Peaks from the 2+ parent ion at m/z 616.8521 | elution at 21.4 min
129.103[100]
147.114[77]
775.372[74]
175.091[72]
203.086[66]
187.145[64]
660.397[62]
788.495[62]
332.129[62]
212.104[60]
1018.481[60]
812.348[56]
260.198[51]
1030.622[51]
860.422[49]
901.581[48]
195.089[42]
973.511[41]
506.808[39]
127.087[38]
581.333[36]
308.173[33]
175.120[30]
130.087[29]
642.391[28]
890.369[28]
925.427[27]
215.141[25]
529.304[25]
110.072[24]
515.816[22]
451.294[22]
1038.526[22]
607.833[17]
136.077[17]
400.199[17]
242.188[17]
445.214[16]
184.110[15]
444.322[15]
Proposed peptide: AMELKSEAILK (secure, 99%)
Molecular formula: C54H97N13O17S; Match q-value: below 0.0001; Observed mass: 1231.690 Da; Order not shown by the fragments: S6-E7
Fragment assignments:
147.114  y1 +K
260.198  y2 +L
444.322  y4 +AI
660.397  y6 +SE
788.495  y7 +K
901.581  y8 +L
451.294  y8++
1030.622  y9 +E
515.816  y9++
581.333  y10++ +M
203.086  b2 +AM
332.129  b3 +E
445.214  b4 +L
860.422  b8
973.511  b9 +I
129.103  y1-H2O
130.087  y1-NH3
242.188  y2-H2O
642.391  y6-H2O
506.808  y9-H2O++
175.091  a2

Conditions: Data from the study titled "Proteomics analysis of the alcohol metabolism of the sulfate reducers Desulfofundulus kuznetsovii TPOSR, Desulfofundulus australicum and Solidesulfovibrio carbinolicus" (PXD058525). Recorded for this sample: material: cells; genotype: wild type; treatment: electron donor: methanol; dose: 20 mM; medium: sulfate basal medium with cobalt and vitamin B12; time: mid-exponential phase. For digestion, trypsin was used. Note that the data were acquired on Orbitrap Exploris 480 with HCD fragmentation.